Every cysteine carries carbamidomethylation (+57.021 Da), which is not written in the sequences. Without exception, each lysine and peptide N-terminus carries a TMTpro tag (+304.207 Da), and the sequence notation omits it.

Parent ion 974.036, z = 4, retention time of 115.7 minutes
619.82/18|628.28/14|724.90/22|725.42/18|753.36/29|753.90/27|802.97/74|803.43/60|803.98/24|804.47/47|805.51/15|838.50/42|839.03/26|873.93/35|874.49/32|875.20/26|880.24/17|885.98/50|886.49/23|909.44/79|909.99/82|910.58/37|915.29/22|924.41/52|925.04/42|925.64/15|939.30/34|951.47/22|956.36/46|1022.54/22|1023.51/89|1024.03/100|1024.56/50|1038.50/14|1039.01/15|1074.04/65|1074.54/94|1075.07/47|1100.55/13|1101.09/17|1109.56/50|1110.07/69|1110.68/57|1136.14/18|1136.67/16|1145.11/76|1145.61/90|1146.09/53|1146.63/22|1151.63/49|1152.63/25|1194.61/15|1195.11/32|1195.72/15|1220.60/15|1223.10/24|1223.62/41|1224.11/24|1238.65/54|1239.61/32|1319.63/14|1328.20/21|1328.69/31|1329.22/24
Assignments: y6 = 628.28, y17²⁺ = 909.99, y19²⁺ = 1024.03, y20²⁺ = 1074.54, y21²⁺ = 1110.07, y22²⁺ = 1145.61, y23²⁺ = 1195.11, y24²⁺ = 1223.62, y26²⁺ = 1328.69, y26³⁺ = 885.98, b6 = 951.47, b7 = 1022.54, b9 = 1238.65, b18²⁺ = 1039.01, b9-H2O = 1220.60, b8 or b20²⁺ = 1151.63, b9 M+1 = 1239.61
Best match: ADLTVFAESPLGVAATDLPELPVLLTVLDGGTTHR
How sure: very likely, 90%
Could also be: none close
Chemical formula: C169[13C]7H287N41[15N]2O55
Backbone bonds with an ion: 11 of 34
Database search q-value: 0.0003
Protein: Amidohydrolase 3 domain-containing protein (KY5_7650, A0A291QM86)
Residues: 506-540
Taxon: Streptomyces formicae
Neutral mass: 3892.115 Da
Stretches of unproven order: A1-F6, E8-S9, P10-L11, D17-L18, P19-D29, G30-R35

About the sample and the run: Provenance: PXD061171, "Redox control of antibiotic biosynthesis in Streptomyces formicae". The sample was taken from Streptomyces formicae. For digestion, trypsin was used. Acquisition: CID on Orbitrap Eclipse. Fragment masses are of low resolution, good to about 0.5 m/z.